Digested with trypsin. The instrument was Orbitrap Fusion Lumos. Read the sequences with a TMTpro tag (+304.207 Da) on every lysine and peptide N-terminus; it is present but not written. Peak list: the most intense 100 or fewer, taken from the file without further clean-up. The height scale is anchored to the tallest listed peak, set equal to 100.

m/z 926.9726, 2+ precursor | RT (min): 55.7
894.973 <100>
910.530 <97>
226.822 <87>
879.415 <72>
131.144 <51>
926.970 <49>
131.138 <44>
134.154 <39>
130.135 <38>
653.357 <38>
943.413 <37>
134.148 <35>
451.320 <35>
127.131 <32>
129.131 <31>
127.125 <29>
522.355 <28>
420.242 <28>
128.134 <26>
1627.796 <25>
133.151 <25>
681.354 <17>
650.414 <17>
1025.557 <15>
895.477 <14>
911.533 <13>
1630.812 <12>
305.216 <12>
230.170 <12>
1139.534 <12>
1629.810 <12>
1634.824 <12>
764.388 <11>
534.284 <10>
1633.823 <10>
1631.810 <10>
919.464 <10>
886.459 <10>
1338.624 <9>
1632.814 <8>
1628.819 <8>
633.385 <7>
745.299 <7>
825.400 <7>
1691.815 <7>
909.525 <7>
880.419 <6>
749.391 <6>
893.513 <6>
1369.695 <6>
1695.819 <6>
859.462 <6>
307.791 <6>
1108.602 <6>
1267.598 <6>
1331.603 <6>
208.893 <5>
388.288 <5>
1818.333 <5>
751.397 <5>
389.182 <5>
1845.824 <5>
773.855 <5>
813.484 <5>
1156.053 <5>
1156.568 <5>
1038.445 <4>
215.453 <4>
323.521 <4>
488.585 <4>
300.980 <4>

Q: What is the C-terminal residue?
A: Lysine (K).

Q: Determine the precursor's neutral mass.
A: 1851.931 Da, calculated as (m/z − 1.00728) × 2.

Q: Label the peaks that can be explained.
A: 127.125 tag reporter | 127.131 tag reporter | 128.134 tag reporter | 129.131 tag reporter | 130.135 tag reporter | 131.138 tag reporter | 131.144 tag reporter | 133.151 tag reporter | 134.148 tag reporter | 134.154 tag reporter | 305.216 tag ion | 389.182 internal-PYQ | 420.242 b1 | 451.320 y1 | 522.355 y2 | 534.284 b2 | 633.385 y3-17 | 650.414 y3 | 653.357 a3 | 681.354 b3 | 764.388 b4-64 | 813.484 y4 | 879.415 b5-64 | 880.419 b5-64 isotope | 893.513 y5-17 | 894.973 parent-64^2 | 895.477 parent-64^2 isotope | 910.530 y5 | 911.533 y5 isotope | 926.970 parent^2 | 943.413 b5 | 1025.557 y6 | 1108.602 y7-64 | 1139.534 b7-64 | 1267.598 b8-64 | 1331.603 b8 | 1338.624 b9-64

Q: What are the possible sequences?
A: DNFM(ox)DPYQAK - very high

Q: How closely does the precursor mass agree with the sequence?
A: The calculated value is m/z 926.9734, and the resulting error is -0.9 ppm.